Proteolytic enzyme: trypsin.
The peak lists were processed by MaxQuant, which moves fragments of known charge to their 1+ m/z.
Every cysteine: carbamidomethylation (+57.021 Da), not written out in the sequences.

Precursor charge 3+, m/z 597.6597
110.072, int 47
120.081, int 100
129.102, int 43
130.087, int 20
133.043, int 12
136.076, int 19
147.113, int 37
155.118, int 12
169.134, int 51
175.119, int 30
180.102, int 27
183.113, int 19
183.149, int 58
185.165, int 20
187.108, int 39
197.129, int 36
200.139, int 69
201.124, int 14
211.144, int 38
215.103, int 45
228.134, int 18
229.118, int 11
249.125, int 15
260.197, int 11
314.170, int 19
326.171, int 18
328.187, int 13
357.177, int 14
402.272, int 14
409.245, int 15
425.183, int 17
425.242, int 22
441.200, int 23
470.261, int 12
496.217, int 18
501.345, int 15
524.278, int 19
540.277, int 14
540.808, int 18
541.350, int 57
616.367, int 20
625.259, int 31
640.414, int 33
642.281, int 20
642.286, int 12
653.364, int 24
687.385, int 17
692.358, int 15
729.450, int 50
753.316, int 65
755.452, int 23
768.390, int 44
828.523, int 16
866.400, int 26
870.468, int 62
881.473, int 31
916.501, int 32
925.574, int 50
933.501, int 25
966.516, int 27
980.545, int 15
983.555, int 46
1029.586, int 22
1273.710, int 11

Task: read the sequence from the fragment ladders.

A precursor at m/z 597.6597 with charge 3+ means a neutral mass of 1789.957 Da.

In the y series, reading runs from the C-terminus and begins at water plus a proton (19.018):
y1 147.113: +128.095 = K
y2 260.197: +113.084 = L/I
y4 402.272: +142.075 = possibly A + A
y5 501.345: +99.073 = V
y6 616.367: +115.022 = D
y7 729.450: +113.083 = L/I
y8 828.523: +99.073 = V
y9 925.574: +97.051 = P
What is left from the last y ion to MH+: 865.39 = a gap that this step does not resolve

b series, read from the N-terminus, starting from a proton (1.007):
b(n) 425.183: +424.176 = a gap that this step does not resolve
b(n) 496.217: +71.034 = A
b(n) 625.259: +129.042 = E
b(n) 753.316: +128.057 = Q
b(n) 866.400: +113.084 = L/I

These steps get as far as [424.176]AEQLPVLDV[142.075]LK, leaving the gaps open. Leu and Ile weigh the same, so both are written L.

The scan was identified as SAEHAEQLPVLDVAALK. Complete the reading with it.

The gap of 424.176 is SAEH, calculated 424.171.
The gap of 142.075 is AA, calculated 142.074.
Peptide mass: 1789.957 Da (calculated).

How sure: confident, 99%
Interpreted peaks: 753.316 b7; 925.574 y9; 729.450 y7; 110.072 immonium H; 129.102 y1-H2O; 147.113 y1; 625.259 b6; 866.400 b8; 425.242 internal PVLD; 616.367 y6; 130.087 y1-NH3; 496.217 b5; 425.183 b4; 828.523 y8; 501.345 y5; 357.177 internal DVAA; 402.272 y4; 328.187 internal VLD; 260.197 y2